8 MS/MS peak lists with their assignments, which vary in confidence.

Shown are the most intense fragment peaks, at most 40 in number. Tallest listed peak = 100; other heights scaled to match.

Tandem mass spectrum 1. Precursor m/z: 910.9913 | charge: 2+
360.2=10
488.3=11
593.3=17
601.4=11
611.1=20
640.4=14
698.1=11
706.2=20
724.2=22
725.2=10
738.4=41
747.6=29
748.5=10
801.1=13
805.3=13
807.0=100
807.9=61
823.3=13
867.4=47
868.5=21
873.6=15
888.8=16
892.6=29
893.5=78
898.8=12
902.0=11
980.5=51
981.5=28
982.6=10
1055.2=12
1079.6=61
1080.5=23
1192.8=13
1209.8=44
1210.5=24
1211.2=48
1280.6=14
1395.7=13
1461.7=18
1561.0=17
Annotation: y3 at 360.2, y4 at 488.3, y5 at 601.4, y6 at 738.4, y7 at 867.4, y8 at 980.5, y9 at 1079.6, y10 at 1192.8, y11^2 at 640.4, y12^2 at 698.1, y13^2 at 747.6, b13 at 1461.7, b6-18 at 611.1, b7-18 at 724.2, b8-18 at 823.3, p-18^2 at 902.0, b7-18 13C at 725.2, y7 13C at 868.5, y8 13C at 981.5, y9 13C at 1080.5
Candidate: (ac)-GLDVDSLVIEHIQVNK, 55%

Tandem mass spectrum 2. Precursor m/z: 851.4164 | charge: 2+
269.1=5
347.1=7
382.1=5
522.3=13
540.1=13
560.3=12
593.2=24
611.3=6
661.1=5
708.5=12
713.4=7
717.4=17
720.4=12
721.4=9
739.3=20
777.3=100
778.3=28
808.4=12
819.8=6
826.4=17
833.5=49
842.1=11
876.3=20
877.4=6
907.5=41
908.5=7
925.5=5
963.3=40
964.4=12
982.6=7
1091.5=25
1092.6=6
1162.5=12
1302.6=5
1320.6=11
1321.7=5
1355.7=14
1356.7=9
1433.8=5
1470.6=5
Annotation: y3 at 347.1, y5 at 560.3, y6 at 720.4, y7 at 777.3, y8 at 876.3, y9 at 963.3, y10 at 1091.5, y11 at 1162.5, y13 at 1320.6, y13^2 at 661.1, y14 at 1433.8, y14^2 at 717.4, b2 at 269.1, b3 at 382.1, b5 at 540.1, b6 at 611.3, b7 at 739.3, b8 at 826.4, b9 at 925.5, b10 at 982.6, b13 at 1355.7, b14 at 1470.6, y13-18 at 1302.6, y14-18^2 at 708.5, b5-18 at 522.3, b6-18 at 593.2, b8-18 at 808.4, b9-18 at 907.5, y7 13C at 778.3, y8 13C at 877.4, y9 13C at 964.4, y10 13C at 1092.6, y13 13C at 1321.7, b13 13C at 1356.7
Candidate: (+26)-EILGTAQSVGC(cam)NVDGR, 85%
Theoretical neutral mass: 1700.8152 Da; Protein match: Large ribosomal subunit protein uL11 (RPL12, P30050)

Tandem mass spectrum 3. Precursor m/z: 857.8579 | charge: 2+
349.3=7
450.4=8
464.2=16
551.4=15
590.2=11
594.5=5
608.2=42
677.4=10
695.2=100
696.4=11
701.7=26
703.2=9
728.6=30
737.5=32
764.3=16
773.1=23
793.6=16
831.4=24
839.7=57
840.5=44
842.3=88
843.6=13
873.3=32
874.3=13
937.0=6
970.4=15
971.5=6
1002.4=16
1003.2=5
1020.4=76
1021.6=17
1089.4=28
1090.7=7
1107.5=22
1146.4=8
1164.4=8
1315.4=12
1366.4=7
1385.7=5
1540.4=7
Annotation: y3 at 349.3, y4 at 464.2, y5 at 551.4, y6 at 608.2, y7 at 695.2, y8 at 842.3, y10 at 970.4, y13 at 1315.4, y14^2 at 701.7, y15^2 at 737.5, y16^2 at 773.1, b7 at 594.5, b10 at 873.3, b11 at 1020.4, b12 at 1107.5, b13 at 1164.4, b15 at 1366.4, y6-18 at 590.2, b11-18 at 1002.4, b12-18 at 1089.4, b13-18 at 1146.4, y7 13C at 696.4, b10 13C at 874.3, y10 13C at 971.5, b11 13C at 1021.6
Candidate: VAAASGHC(triox)GAFSGSDSSR, 90%
Theoretical neutral mass: 1713.7013 Da; Protein match: Constitutive coactivator of PPAR-gamma-like protein 1 (FAM120A, Q9NZB2)

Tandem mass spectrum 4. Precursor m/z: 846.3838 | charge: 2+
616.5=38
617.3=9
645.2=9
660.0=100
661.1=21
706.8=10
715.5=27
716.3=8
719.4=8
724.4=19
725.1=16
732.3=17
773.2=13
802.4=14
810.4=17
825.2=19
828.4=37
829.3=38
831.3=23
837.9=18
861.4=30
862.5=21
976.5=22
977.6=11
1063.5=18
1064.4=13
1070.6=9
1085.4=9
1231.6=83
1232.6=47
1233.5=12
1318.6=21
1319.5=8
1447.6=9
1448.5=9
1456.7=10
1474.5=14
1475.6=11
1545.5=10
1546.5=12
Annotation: y7 at 732.3, y8 at 861.4, y9 at 976.5, y10 at 1063.5, y12 at 1231.6, y12^2 at 616.5, y13 at 1318.6, y13^2 at 660.0, y14 at 1447.6, y14^2 at 724.4, b7 at 716.3, b8 at 831.3, b14 at 1474.5, b15 at 1545.5, y8 13C at 862.5, y9 13C at 977.6, y10 13C at 1064.4, y12 13C at 1232.6, y13 13C at 1319.5, y14 13C at 1448.5, b14 13C at 1475.6
Candidate: TE(me)ESPASDEAGEKEAK, 85%
Theoretical neutral mass: 1690.7534 Da; Protein match: Non-histone chromosomal protein HMG-14 (HMGN1, P05114)

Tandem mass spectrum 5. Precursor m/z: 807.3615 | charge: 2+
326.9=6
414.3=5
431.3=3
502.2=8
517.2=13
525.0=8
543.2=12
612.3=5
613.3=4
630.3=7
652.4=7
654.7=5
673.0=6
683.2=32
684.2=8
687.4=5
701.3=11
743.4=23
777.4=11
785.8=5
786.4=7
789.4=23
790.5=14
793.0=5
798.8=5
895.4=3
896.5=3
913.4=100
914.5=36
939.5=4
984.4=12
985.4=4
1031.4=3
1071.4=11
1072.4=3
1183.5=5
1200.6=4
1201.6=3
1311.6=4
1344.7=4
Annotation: y3 at 431.3, y4 at 502.2, y6 at 687.4, y8 at 913.4, y10 at 1071.4, y11 at 1200.6, y13 at 1344.7, y13^2 at 673.0, b3 at 326.9, b5 at 543.2, b7 at 701.3, b13 at 1311.6, y8-18 at 895.4, y8-17 at 896.5, b5-18 at 525.0, b7-18 at 683.2, b10 or y9 at 984.4, y8 13C at 914.5, y10 13C at 1072.4, y11 13C at 1201.6
Candidate: (+26)-NEGSESAPEGQAQQR, 85%
Theoretical neutral mass: 1612.7077 Da; Protein match: Y-box-binding protein 1 (YBX1, P67809)

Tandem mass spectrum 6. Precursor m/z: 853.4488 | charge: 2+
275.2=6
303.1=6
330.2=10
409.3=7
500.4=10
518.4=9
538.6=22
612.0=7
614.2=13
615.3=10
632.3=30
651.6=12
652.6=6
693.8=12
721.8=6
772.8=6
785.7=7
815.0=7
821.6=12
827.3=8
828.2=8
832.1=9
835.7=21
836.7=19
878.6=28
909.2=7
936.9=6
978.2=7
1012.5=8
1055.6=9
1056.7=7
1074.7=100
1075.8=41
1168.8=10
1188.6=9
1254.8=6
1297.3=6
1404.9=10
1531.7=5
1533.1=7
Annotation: y3 at 409.3, y5 at 651.6, y7 at 821.6, y8 at 878.6, y10 at 1074.7, y11 at 1188.6, b2 at 303.1, b4 at 518.4, b5 at 632.3, b10 at 1055.6, b11 at 1168.8, b4-18 at 500.4, a2 at 275.2, y5 13C at 652.6, y10 13C at 1075.8
Candidate: (+26)-YLNTNPVGGLLEYAR, 85%
Theoretical neutral mass: 1704.8835 Da; Protein match: Double-stranded RNA-specific adenosine deaminase (ADAR, P55265)

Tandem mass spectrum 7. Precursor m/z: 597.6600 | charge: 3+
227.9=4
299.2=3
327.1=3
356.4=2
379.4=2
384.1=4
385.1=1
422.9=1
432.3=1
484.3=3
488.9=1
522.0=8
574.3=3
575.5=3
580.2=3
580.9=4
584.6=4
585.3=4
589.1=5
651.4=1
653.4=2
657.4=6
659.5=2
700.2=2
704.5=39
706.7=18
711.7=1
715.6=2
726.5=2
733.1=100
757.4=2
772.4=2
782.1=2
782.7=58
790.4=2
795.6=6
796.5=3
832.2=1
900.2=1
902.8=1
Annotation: y12^2 at 704.5, y13^2 at 733.1, y14^2 at 782.7, y14^3 at 522.0, b3 at 227.9, b4 at 327.1, b5 at 384.1, b14-18^2 at 706.7, a4 at 299.2, b5 13C at 385.1
Candidate: AGVVGPELHEQLLSAE(me)K, 15%; alternatively AGVVGPE(me)LHEQLLSAEK, 15%; alternatively AGVVGPELHE(me)QLLSAEK, 5%
Same sequence; the site is what is uncertain.

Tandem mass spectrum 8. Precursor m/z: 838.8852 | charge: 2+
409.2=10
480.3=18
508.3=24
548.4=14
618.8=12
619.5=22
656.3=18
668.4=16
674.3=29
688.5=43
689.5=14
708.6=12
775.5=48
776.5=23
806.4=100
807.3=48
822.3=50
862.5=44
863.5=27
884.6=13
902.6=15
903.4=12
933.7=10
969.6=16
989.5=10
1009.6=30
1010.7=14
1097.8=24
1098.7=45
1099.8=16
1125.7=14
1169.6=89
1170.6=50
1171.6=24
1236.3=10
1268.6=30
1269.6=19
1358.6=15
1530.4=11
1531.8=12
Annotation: y6 at 688.5, y7 at 775.5, y8 at 862.5, y9 at 1009.6, y10 at 1169.6, y11 at 1268.6, y12^2 at 708.6, b4 at 409.2, b5 at 508.3, b6 at 668.4, b8 at 902.6, b9 at 989.5, b12 at 1358.6, a5 at 480.3, y6 13C at 689.5, y7 13C at 776.5, y8 13C at 863.5, y9 13C at 1010.7, y10 13C at 1170.6, y11 13C at 1269.6
Candidate: GFGFVC(cam)FSSPE(me)EATK, 45%; alternatively GFGFVC(cam)FSSPEE(me)ATK, 45%
Same sequence; the site is what is uncertain.

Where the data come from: The sample was prepared from Homo sapiens. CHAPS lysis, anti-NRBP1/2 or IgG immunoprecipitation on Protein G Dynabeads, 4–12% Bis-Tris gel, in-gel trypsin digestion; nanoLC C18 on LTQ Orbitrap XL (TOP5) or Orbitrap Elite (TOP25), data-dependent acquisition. The digesting enzyme was trypsin. Expect fragment mass errors of up to 0.5 m/z.